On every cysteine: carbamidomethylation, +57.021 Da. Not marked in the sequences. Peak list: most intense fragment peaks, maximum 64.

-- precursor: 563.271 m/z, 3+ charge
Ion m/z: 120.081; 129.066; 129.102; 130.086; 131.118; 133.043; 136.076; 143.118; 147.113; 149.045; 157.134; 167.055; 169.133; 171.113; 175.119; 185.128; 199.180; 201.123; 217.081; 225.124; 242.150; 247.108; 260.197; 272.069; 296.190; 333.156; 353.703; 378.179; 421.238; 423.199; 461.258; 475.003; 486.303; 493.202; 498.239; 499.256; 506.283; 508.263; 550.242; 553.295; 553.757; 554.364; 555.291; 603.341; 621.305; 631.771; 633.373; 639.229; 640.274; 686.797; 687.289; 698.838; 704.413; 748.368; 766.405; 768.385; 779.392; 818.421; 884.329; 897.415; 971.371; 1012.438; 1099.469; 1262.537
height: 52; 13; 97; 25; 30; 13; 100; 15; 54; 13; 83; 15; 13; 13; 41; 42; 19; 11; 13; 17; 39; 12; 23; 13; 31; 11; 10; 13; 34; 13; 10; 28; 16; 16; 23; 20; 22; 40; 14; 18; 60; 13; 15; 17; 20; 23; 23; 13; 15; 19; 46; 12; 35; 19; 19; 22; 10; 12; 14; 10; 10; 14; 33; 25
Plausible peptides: unknown

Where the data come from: This one is from Dicentrarchus labrax. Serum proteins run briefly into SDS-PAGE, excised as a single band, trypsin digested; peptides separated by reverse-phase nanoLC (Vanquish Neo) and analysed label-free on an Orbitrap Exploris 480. Conditions of this sample: material: blood serum. Proteolysis was carried out with trypsin. The instrument was Orbitrap Exploris 480.